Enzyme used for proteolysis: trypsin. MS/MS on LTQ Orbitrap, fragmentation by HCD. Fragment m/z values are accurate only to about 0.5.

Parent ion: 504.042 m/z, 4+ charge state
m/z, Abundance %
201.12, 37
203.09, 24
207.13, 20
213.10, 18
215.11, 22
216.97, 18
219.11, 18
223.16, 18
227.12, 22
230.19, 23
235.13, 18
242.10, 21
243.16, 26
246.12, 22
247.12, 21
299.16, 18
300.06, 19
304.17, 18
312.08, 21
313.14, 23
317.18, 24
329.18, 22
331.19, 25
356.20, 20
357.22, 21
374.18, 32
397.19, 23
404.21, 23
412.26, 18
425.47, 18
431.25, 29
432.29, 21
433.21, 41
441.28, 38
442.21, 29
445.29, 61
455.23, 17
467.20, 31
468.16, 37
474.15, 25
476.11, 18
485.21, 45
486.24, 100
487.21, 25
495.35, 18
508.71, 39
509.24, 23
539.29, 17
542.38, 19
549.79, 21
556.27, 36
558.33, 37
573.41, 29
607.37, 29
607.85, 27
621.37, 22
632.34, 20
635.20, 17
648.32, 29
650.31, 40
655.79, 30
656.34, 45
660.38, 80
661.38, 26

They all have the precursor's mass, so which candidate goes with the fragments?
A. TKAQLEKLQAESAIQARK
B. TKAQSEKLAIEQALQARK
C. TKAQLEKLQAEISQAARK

C, TKAQLEKLQAEISQAARK. Totals of matched b and y ions: 8 for A, 5 for B and 12 for C.

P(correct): 99%
Interpreted peaks: {"b2": 230.19, "y3": 374.18, "y4": 445.29, "b5": 542.38, "b10²⁺": 556.27, "y5": 573.41, "y11²⁺": 607.85, "y6": 660.38, "y6 M+1": 661.38}